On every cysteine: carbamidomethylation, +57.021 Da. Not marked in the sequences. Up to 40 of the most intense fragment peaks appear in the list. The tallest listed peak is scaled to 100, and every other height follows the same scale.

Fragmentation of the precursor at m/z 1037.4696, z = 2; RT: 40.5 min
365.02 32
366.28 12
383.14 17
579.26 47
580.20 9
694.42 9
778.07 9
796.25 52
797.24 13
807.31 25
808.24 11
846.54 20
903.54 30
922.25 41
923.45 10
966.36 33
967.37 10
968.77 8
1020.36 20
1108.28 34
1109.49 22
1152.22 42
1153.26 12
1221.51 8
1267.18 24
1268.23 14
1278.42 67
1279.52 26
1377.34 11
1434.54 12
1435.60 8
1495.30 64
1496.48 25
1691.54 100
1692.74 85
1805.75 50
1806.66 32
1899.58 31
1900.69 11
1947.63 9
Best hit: HMNPCGVGIADDIDAAFDR (very strong, 99%)
Mods: only the fixed ones; Chemical formula: C86H132N26O30S2; Precursor mass error: +9.8 ppm; Bonds covered: 13 of 18; Taxon: Trichococcus patagoniensis; Observed mass: 2072.925 Da; Stretches of unproven order: P4-C5, A10-D11, A15-D18
Ions assigned:
365.02  b3-H2O
383.14  b3
579.26  y5
580.20  y5 13C
694.42  y6
778.07  b7-H2O
796.25  b7
797.24  b7 13C
807.31  y7
808.24  y7 13C
846.54  y16++
903.54  y17++
922.25  y8
923.45  y8 13C
966.36  b9
967.37  b9 13C
968.77  y18++
1020.36  b10-NH3 or y9-NH3
1108.28  y10
1152.22  b11
1153.26  b11 13C
1221.51  y11
1267.18  b12
1268.23  b12 13C
1278.42  y12
1279.52  y12 13C
1377.34  y13
1434.54  y14
1435.60  y14 13C
1495.30  b14
1496.48  b14 13C
1691.54  y16
1692.74  y16 13C
1805.75  y17
1806.66  y17 13C
1899.58  b18
1900.69  b18 13C

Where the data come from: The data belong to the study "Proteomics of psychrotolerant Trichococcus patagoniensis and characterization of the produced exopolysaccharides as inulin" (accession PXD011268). This one is from Trichococcus patagoniensis. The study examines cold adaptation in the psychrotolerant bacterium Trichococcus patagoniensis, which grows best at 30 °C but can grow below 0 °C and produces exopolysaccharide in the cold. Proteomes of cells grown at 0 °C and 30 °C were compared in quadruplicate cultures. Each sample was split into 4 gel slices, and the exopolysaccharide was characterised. Conditions of this sample: strain: DSM 18806T; material: cells; treatment: growth at 30 °C; extract: French press lysate, in-gel tryptic digest; fraction: gel slice b. Cleavage enzyme: trypsin. The instrument was LTQ Orbitrap, and the fragmentation method was CID. Fragment m/z values are accurate only to about 0.5.